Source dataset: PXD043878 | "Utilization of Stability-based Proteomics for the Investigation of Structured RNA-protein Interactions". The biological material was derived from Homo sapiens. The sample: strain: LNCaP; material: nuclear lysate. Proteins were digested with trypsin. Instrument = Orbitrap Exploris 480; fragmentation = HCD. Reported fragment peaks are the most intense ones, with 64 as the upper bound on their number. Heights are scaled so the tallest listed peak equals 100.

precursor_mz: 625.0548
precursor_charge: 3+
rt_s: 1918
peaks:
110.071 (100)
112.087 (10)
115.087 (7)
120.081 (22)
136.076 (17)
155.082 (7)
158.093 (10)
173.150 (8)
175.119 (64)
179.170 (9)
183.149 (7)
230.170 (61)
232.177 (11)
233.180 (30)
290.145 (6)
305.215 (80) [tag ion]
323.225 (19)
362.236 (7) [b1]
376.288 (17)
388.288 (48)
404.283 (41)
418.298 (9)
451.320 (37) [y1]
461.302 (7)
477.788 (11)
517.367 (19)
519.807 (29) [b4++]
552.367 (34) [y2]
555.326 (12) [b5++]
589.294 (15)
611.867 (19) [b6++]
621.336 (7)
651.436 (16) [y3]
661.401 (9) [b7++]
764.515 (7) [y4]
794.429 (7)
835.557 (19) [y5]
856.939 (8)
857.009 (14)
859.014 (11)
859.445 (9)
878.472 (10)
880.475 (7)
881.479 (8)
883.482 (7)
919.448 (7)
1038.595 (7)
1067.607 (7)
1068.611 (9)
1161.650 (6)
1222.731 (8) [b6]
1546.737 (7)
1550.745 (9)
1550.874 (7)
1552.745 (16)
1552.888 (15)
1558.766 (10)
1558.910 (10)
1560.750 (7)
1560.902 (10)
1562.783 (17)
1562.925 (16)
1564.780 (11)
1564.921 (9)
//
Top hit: [+304.2071]-GK[+304.2071]EDALVTK[+304.2071]
P(correct): 0.99
Modified residues: a TMTpro tag on the N-terminus, a TMTpro tag on K2 and a TMTpro tag on K9
Share of listed intensity explained: 25%
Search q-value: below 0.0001
Protein match: rRNA 2'-O-methyltransferase fibrillarin (FBL, P22087)
Residues: 101-109
Species: Homo sapiens
Order not shown by the fragments: K2-D4